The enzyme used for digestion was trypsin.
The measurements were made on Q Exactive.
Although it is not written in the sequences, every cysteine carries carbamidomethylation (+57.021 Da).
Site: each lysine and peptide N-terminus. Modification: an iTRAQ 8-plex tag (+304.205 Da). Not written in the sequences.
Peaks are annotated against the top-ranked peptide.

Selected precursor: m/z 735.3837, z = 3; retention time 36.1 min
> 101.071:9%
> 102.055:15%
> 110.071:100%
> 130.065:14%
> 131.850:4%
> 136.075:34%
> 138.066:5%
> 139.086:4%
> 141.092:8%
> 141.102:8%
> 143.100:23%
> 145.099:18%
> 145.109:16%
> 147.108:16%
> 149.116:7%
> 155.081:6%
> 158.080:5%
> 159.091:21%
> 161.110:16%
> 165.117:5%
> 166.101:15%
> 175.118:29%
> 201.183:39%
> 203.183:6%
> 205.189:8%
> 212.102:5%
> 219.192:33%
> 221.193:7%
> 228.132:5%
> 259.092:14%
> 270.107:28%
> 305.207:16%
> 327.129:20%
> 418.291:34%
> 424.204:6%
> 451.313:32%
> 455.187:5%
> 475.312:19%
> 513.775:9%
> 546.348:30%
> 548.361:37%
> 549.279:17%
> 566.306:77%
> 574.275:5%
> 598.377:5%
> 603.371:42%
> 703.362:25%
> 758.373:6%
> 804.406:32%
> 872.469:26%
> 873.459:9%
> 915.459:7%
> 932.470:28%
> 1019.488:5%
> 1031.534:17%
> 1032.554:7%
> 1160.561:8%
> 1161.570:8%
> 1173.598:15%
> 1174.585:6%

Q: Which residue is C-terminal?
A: R (arginine).

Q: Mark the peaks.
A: y1 at 175.12, y4 at 566.31, y5 at 703.36, y6 at 804.41, y7 at 932.47, y8 at 1031.53, y9 at 1160.56, b1 at 418.29, b2 at 475.31, b3 at 546.35, b4 at 603.37, b7 at 872.47, b10 at 1173.60, y4-NH3 at 549.28, y7-NH3 at 915.46, int GP at 155.08, int GPG at 212.10, int VQ at 228.13, int PGD at 270.11, int GPGD at 327.13, immonium Q at 101.07, immonium E at 102.06, immonium H at 110.07, y9+i at 1161.57

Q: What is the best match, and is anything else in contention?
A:
1) LGAGPGDATEVQTHPFFR (prob. 0.99)

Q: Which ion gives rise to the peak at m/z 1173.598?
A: Peak m/z 1173.598 -> b10: the first 10 residues (LGAGPGDATE), charge 1+.